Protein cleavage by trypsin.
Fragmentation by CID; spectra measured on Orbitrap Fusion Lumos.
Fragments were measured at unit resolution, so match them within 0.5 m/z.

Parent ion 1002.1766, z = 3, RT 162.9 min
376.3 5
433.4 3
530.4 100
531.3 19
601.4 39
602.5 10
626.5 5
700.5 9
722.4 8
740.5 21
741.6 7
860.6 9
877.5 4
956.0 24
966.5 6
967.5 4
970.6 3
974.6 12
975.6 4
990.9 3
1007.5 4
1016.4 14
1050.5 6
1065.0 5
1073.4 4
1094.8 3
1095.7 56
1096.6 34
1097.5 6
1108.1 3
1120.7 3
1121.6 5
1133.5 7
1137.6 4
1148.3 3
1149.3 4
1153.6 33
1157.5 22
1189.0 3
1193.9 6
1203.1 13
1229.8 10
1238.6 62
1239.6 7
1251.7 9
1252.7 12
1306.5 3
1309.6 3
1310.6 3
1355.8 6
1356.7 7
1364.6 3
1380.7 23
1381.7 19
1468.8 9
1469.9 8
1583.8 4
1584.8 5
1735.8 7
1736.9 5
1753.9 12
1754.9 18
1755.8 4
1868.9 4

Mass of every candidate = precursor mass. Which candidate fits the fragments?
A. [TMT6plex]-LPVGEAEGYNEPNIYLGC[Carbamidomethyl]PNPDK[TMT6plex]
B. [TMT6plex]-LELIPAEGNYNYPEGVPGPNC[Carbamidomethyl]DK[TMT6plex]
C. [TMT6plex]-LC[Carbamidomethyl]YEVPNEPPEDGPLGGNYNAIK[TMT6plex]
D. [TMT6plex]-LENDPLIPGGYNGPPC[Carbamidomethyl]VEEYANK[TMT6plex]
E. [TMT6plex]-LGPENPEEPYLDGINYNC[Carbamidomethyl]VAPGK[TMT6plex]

Which one? E, [TMT6plex]-LGPENPEEPYLDGINYNC[Carbamidomethyl]VAPGK[TMT6plex]. Matched b and y fragment ions: 2 for A, 3 for B, 3 for C, 3 for D and 20 for E.

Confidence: firm, 99%
Ion assignments: 376.3 = y1 +K[TMT6plex]; 433.4 = y2 +G; 530.4 = y3 +P; 601.4 = y4 +A; 700.5 = y5 +V; 860.6 = y6 +C[Carbamidomethyl]; 974.6 = y7 +N; 1137.6 = y8 +Y; 1251.7 = y9 +N; 956.0 = y15 2+; 626.5 = b4; 740.5 = b5 +N; 966.5 = b7 +PE; 1095.7 = b8 +E; 1355.8 = b10 +PY; 1468.8 = b11 +L; 1583.8 = b12 +D; 1753.9 = b14 +GI; 877.5 = b14 2+; 1016.4 = b16 2+ +NY; 1238.6 = b20 2+; 1120.7 = y8-NH3; 722.4 = b5-H2O; 531.3 = y3 isotope; 602.5 = y4 isotope; 741.6 = b5 isotope; 967.5 = b7 isotope; 975.6 = y7 isotope; 1096.6 = b8 isotope; 1469.9 = b11 isotope